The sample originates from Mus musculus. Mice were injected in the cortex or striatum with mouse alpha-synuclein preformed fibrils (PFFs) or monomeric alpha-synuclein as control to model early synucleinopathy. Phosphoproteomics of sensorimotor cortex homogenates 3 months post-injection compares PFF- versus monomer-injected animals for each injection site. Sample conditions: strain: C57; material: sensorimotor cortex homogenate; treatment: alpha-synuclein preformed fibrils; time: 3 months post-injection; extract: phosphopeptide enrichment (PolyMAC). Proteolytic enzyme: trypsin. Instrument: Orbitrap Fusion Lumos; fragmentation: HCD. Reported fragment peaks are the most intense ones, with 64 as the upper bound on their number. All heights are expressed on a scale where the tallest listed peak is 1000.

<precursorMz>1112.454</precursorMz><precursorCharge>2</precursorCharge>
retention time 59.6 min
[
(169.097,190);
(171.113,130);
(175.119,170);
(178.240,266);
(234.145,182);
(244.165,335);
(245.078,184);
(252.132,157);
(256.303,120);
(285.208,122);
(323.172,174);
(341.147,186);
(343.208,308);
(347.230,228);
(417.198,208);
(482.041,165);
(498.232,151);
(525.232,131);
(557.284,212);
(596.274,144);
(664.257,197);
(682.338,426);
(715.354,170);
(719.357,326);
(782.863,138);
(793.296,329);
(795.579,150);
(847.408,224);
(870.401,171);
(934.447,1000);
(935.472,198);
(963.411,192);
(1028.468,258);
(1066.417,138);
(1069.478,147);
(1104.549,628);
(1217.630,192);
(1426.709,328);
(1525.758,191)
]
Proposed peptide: ELS(ph)GES(ph)DELGISQDEQLSK (prob. 0.90)
Modifications: phosphorylation on S3 and phosphorylation on S6; Chemical formula: C84H140N22O44P2; Calculated mass: 2222.8869 Da; Intensity explained: 30%; Cleavages seen: 7 of 18; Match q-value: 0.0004; Protein: SH3 domain-containing kinase-binding protein 1 (Sh3kbp1, Q8R550); Residues: 154-172; Neutral mass: 2222.893 Da; Residues whose order the peaks leave open: E1-E8, G10-I11, D14-Q16, S18-K19
Interpreted peaks: 234.15 (y2+); 347.23 (y3+); 719.36 (y6+); 847.41 (y7+); 934.45 (y8+); 1104.55 (y10+); 1217.63 (y11+)